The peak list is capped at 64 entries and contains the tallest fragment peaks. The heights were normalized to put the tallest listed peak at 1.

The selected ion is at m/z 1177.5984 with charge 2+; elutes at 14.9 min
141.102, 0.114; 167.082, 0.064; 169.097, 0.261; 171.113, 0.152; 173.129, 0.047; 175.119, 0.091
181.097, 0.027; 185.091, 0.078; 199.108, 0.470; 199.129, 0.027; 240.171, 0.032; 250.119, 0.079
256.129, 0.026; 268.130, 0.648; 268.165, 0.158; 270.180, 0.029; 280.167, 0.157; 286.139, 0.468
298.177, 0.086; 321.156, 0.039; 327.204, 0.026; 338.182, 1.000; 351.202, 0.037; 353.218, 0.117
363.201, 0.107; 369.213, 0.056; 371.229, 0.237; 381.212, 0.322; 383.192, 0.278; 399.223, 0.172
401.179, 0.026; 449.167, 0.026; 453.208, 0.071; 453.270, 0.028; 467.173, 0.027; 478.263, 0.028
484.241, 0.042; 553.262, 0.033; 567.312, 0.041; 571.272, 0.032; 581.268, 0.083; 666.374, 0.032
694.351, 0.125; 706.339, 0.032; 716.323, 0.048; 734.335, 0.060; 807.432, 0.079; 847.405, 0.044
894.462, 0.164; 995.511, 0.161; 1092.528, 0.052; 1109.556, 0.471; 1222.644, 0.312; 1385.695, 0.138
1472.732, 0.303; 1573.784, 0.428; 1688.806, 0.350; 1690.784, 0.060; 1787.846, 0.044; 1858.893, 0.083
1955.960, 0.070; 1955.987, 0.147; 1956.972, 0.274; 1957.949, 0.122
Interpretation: TPSLPAVDTSYINTSLIQDYR - 0.99
Molecular formula: C104H164N26O36
Monoisotopic mass: 2353.1802 Da
Measured neutral mass: 2353.182 Da
Residues the ladder does not order: T1-P2
Annotated peaks: y1+ = 175.119; y2+ = 338.182; y3+ = 453.208; y4+ = 581.268; y5+ = 694.351; y6+ = 807.432; y7+ = 894.462; y8+ = 995.511; y9+ = 1109.556; y10+ = 1222.644; y11+ = 1385.695; y12+ = 1472.732; y13+ = 1573.784; y14+ = 1688.806; y16+ = 1858.893; y17+ = 1955.960; b2+ = 199.108; b3+ = 286.139; b4+ = 399.223; b6+ = 567.312; b7+ = 666.374; y2-NH3+ = 321.156; y9-NH3+ = 1092.528; b2-H2O+ = 181.097; b3-H2O+ = 268.130; b4-H2O+ = 381.212; b5-H2O+ = 478.263; a2+ = 171.113; a4+ = 371.229; internal PA-CO = 141.102; internal PS-H2O = 167.082; internal PA = 169.097; internal PS = 185.091; internal PAV = 268.165; internal PSL-H2O = 280.167; internal PSL = 298.177; internal SLPA = 369.213; internal PAVD = 383.192; internal DTSY = 467.173; internal PAVDT = 484.241; internal PAVDTS = 571.272

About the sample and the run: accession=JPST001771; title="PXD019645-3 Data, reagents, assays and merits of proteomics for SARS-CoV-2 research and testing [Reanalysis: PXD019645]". Cell lysates digested, peptides fractionated into many fractions (possibly stable isotope labelled), analysed by LC-MS/MS on an Orbitrap Fusion Lumos; reanalysed with MaxQuant. Sample details: material: cells. The protease used was trypsin. Instrument: Orbitrap Fusion Lumos.